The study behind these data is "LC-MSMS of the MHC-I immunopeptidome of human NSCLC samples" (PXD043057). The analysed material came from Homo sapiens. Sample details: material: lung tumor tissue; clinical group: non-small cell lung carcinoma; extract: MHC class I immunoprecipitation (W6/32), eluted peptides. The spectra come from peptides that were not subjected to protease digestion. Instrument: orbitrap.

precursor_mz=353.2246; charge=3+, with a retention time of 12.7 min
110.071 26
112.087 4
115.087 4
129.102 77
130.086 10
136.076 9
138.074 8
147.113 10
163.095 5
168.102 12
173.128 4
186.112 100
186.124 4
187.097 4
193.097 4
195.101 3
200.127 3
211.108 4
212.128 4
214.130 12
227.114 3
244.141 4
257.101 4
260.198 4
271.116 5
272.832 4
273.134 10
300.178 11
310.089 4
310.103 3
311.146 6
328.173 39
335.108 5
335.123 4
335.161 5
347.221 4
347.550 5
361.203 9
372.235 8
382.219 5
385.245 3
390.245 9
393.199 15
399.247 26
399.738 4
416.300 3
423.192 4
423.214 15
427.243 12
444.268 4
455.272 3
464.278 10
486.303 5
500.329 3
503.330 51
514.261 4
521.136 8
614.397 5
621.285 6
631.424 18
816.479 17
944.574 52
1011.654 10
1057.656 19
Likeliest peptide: GRNVKSRKL
How sure: firm
Modifications: none; Elemental formula: C44H84N18O12; Monoisotopic mass: 1056.6516 Da; Matched intensity: 32%; Cleavages seen: 6 of 8; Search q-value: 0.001; Taxon: Homo sapiens; Precursor neutral mass: 1056.652 Da
What each peak is: 112.087: imm(R-NH3) | 214.130: b2 | 260.198: y2 | 300.178: a3 | 311.146: b3-NH3 | 328.173: b3 | 347.221: parent-H2O³⁺ | 347.550: parent-NH3³⁺ | 372.235: int(KSR) | 399.247: a4 | 399.738: b7²⁺ | 416.300: y3 | 427.243: b4 | 455.272: b8-NH3²⁺ | 486.303: y4-NH3 | 500.329: int(KSRK) | 503.330: y4 | 614.397: y5-NH3 | 631.424: y5 | 1057.656: parent